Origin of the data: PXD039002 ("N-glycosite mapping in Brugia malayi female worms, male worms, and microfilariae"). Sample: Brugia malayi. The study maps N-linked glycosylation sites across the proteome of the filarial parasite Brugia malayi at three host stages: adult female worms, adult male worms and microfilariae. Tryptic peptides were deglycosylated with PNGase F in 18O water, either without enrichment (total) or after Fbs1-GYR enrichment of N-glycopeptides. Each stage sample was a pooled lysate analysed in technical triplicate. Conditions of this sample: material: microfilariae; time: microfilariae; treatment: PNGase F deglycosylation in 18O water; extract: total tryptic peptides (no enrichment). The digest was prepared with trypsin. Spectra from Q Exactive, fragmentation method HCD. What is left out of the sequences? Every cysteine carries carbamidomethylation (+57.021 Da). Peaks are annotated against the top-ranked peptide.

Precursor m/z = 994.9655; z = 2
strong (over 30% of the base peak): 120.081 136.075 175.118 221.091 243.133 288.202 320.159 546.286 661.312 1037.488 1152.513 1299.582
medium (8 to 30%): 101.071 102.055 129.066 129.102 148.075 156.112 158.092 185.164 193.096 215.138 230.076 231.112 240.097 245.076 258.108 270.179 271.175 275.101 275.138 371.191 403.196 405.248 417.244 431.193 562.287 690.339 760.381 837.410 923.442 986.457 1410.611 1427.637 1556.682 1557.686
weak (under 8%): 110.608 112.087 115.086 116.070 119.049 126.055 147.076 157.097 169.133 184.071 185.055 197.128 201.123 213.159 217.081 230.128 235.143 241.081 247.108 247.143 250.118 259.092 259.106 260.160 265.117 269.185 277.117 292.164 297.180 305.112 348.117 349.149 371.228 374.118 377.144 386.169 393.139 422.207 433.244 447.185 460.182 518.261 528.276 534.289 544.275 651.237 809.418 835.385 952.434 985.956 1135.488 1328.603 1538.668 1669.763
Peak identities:
y1+ +R 175.118
y2+ +L 288.202
y3+ +E 417.244
y4+ +E 546.286
y5+ +D 661.312
y6+ +V 760.381
y7+ +Y 923.442
y8+ +N 1037.488
y9+ +D 1152.513
y10+ +F 1299.582
y11+ +Q 1427.637
y12+ +E 1556.682
y13+ +L 1669.763
y13++ 835.385
b2+ +YG 221.091
b3+ +V 320.159
b4+ +L 433.244
b5+ +E 562.287
b6+ +Q 690.339
b7+ +F 837.410
b8+ +D 952.434
b11+ +NYV 1328.603
y1-NH3+ 158.092
y2-NH3+ 271.175
y4-H2O+ 528.276
y9-NH3+ 1135.488
y11-NH3+ 1410.611
y12-H2O+ 1538.668
b5-H2O+ 544.275
a2+ 193.096
a3+ 292.164
a4+ 405.248
a5+ 534.289
a7+ 809.418
parent-H2O++ 985.956
parent-NH3++ 986.457
int(GV-CO) 129.102
int(GV) 157.097
int(VL-CO) 185.164
int(VL) 213.159
int(LE-CO) 215.138
int(DE-CO) 217.081
int(DN) 230.076
int(EQ-H2O) 240.097
int(EE-H2O) 241.081
int(LE) 243.133
int(DE) 245.076
int(EQ) 258.108
int(EE) 259.092
int(GVL) 270.179
int(LEQ) 371.191
int(DEE) 374.118
int(FDN) 377.144
int(DNY) 393.139
int(LEQF) 518.261
immonium Q 101.071
immonium E 102.055
immonium R-NH3 112.087
immonium F 120.081
immonium Y 136.075
y12+ M+1 1557.686
Candidate sequences:
1) YGVLEQFDNYVDEELR	99%
Monoisotopic mass: 1987.9163 Da; Explained intensity: 82%; Bond coverage: 14 of 15; Stretches of unproven order: Y1-G2